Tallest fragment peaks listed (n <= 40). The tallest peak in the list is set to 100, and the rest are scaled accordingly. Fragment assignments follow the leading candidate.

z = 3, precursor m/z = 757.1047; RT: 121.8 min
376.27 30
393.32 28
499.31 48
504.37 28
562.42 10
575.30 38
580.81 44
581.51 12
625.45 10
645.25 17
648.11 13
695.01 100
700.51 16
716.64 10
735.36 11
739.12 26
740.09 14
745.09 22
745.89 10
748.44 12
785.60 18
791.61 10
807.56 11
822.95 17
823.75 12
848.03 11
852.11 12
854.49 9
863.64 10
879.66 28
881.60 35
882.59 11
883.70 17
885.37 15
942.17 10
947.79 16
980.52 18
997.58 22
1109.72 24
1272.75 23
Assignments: 376.27 [y1], 504.37 [y2], 575.30 [y3], 785.60 [y5], 393.32 [y5++], 997.58 [y7], 499.31 [y7++], 580.81 [y8++], 645.25 [y9++], 695.01 [y10++], 822.95 [y13++], 879.66 [y14++], 625.45 [b6], 881.60 [b9], 1109.72 [b11], 1272.75 [b12], 791.61 [b15++], 848.03 [b16++], 883.70 [b17++], 947.79 [b18++], 980.52 [b10 or y7-NH3]
Assignment: VLVTVIQGAVEYPDPIAQK(tmt)
Match confidence: 99%
Mods: a TMT 6/10/11-plex tag on K19
Formula: C102[13C]4H174N23[15N]O30
Calculated mass: 2268.2932 Da
Share of listed intensity explained: 70%
Bond coverage: 11 of 18
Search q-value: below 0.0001
Protein's organism: Homo sapiens
Precursor neutral mass: 2268.292 Da

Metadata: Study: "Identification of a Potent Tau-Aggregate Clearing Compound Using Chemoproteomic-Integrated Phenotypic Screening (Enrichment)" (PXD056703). Species sampled: Homo sapiens. Conditions of this sample: strain: SH-SY5Y; material: cell lysate; extract: streptavidin enrichment of probe-labelled proteins. The enzyme used for digestion was trypsin. Mass spectrometer: Orbitrap Fusion Lumos. Fragmentation method: CID. The fragment scans are low resolution (about ±0.5 m/z).